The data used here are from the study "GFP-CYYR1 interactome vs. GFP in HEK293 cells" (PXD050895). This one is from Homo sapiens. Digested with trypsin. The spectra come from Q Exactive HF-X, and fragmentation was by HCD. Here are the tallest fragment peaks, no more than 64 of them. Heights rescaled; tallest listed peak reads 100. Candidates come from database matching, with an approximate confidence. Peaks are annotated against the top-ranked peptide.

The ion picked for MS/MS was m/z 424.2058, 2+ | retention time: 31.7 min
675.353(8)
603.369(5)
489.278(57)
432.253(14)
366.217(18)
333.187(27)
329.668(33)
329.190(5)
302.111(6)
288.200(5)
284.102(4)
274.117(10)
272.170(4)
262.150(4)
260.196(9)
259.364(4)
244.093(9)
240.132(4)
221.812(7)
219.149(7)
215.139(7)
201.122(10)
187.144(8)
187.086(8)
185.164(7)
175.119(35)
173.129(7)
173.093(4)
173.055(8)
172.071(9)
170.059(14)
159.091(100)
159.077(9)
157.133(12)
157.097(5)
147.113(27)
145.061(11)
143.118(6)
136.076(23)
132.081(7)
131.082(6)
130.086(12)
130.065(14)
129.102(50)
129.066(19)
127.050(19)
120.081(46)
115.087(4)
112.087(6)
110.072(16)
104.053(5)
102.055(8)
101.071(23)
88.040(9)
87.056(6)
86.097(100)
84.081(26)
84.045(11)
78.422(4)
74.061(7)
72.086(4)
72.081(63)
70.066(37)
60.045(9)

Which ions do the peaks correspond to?
159.091: Imm-W
72.081: Imm-V
489.278: y5
175.119: y1
329.668: y6-NH3++
333.187: y3
432.253: y4
145.061: a2
60.045: Imm-S
88.040: Imm-D
173.055: b2
675.353: y6
112.087: Imm-R-NH3
262.150: y2

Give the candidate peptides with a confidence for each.
- GDWGVASR [very high]

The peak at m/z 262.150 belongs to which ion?
The ion y2 accounts for m/z 262.150: the last 2 residues (SR), charge 1+.

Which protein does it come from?
Uncharacterized protein C9orf40 (C9orf40, Q8IXQ3), residues 134 to 141.

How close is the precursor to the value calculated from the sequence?
Computed m/z 424.2065, giving -1.6 ppm error.

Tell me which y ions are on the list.
y1, y2, y3, y4, y5 and y6.